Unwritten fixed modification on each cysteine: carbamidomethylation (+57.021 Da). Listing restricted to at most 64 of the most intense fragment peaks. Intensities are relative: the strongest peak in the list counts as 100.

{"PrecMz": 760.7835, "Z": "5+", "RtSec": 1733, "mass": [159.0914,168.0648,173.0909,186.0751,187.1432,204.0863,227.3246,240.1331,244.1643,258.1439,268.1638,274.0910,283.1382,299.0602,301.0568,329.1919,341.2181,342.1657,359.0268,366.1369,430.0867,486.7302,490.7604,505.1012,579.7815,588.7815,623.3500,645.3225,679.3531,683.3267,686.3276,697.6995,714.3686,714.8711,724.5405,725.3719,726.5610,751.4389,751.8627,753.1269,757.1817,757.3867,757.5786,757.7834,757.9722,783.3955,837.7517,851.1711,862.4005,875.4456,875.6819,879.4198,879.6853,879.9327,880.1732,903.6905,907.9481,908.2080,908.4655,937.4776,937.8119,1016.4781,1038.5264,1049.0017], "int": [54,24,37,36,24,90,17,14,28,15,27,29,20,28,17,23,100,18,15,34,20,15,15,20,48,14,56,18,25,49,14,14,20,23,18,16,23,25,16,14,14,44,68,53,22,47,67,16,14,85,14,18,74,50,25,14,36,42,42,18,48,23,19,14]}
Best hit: ATINCKSSQSVLYSSNNKNYLAWYQQKPGQPPK [high, 90%]
PTMs: only the fixed ones | Formula: C168H259N47O52S | Calculated monoisotopic mass: 3798.8788 Da | Explained intensity: 45% | Backbone bonds with an ion: 14 of 32 | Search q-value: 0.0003 | Precursor neutral mass: 3798.881 Da | Residues whose order the peaks leave open: A1-T2, I3-S8, N16-N19, Y20-L21, A22-Q26, P28-Q30, P32-K33
Ion assignments:
159.09: imm. W
173.09: b(2)
244.16: y(2)
268.16: b(3)-H2O
283.14: int PGQ
341.22: y(3)
486.73: b(9)-H2O 2+
579.78: b(11)-H2O 2+
588.78: b(11) 2+
623.35: y(6)
645.32: b(12) 2+
714.37: y(12) 2+
714.87: y(12) 2+ isotope
725.37: y(18) 3+
751.44: y(7)
757.18: p-H2O 5+
757.39: p-NH3 5+
783.40: y(20) 3+
837.75: y(21) 3+
862.40: b(8)
875.45: y(22) 3+
908.47: y(23) 3+
937.48: y(24) 3+
937.81: y(24) 3+ isotope
1049.00: b(19) 2+

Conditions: Sample details: material: plasma. The protease used was trypsin. Ion dissociation was performed by HCD.